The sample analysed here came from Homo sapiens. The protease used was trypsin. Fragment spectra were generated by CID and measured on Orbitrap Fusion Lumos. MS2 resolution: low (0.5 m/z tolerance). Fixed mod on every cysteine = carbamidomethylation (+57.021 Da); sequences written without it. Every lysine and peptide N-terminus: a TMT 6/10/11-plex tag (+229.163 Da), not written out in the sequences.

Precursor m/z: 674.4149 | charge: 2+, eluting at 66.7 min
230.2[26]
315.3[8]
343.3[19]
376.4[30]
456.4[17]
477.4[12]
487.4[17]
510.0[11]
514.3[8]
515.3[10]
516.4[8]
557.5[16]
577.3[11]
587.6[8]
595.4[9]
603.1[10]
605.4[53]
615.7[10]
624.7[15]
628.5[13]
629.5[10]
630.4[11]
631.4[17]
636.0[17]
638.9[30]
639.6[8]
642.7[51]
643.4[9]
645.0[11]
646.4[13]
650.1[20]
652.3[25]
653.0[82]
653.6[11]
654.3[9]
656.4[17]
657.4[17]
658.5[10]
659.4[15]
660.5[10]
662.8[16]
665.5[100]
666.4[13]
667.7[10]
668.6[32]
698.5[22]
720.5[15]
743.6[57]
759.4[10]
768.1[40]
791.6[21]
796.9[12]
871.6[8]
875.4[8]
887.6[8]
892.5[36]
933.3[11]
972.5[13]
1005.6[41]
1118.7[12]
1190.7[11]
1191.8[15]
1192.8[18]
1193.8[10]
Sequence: LLTADQTK
Confidence: confident, 99%
Modifications: only the fixed ones
Formula: C54[13C]8H108N12[15N]2O18
Precursor mass error: -1.7 ppm
Explained intensity: 37%
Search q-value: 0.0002
Protein: Serine/threonine-protein kinase LMTK2 (LMTK2, Q8IWU2)
Residues: 321-328
Taxon: Homo sapiens
Precursor neutral mass: 1346.815 Da
Order not fixed by the main ion series: none
Interpreted peaks: 315.3 a1, 343.3 b1, 376.4 y1, 456.4 b2, 477.4 y2, 557.5 b3, 587.6 y3-H2O, 605.4 y3, 628.5 b4, 665.5 prec-H2O 2+, 720.5 y4, 743.6 b5, 791.6 y5, 871.6 b6, 892.5 y6, 972.5 b7, 1005.6 y7